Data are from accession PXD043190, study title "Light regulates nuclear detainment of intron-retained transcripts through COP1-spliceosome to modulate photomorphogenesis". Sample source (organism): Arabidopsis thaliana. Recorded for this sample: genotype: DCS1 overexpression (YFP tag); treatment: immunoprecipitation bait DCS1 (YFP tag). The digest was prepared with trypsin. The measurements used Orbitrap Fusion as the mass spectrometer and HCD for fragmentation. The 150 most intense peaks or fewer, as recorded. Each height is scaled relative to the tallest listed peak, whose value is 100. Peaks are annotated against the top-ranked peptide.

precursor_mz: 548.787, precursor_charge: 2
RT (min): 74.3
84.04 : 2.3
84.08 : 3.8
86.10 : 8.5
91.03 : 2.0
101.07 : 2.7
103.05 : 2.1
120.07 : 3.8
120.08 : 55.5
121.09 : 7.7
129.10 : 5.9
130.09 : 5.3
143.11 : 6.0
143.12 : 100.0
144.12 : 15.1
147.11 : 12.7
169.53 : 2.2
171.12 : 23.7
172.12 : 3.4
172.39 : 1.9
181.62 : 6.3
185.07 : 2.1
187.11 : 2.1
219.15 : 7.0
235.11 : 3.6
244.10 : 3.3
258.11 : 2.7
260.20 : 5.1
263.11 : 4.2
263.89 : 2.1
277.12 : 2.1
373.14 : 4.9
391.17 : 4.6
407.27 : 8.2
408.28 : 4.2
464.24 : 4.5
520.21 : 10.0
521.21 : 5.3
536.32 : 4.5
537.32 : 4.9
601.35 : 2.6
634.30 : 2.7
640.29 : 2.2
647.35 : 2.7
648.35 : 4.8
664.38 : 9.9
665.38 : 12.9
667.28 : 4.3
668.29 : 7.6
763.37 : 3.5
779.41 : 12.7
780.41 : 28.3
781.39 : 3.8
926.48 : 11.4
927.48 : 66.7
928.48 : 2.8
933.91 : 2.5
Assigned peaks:
147.11  y1 +K
260.20  y2 +I
407.27  y3 +F
536.32  y4 +E
664.38  y5 +Q
779.41  y6 +D
926.48  y7 +F
171.12  b2 +AV
129.10  y1-18
130.09  y1-17
647.35  y5-17
143.12  a2
235.11  internal-FD-28
244.10  internal-DQ
258.11  internal-QE
263.11  internal-FD
277.12  internal-EF
373.14  internal-DQE
391.17  internal-FDQ
520.21  internal-FDQE
84.04  E-18 immonium
84.08  K-17 immonium
86.10  L/I immonium
101.07  Q immonium
120.08  F immonium
121.09  F immonium iso1
144.12  a2 iso1
172.12  b2 iso1
408.28  y3 iso1
521.21  internal-FDQE iso1
Sequences that fit:
1) AVFDQEFIK (99%)
Mods: none
Theoretical neutral mass: 1095.5601 Da
Explained intensity: 64%
Cleavages seen: 7 of 8
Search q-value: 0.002
Specificity: one end was not made by the enzyme
Order not fixed by the main ion series: A1-V2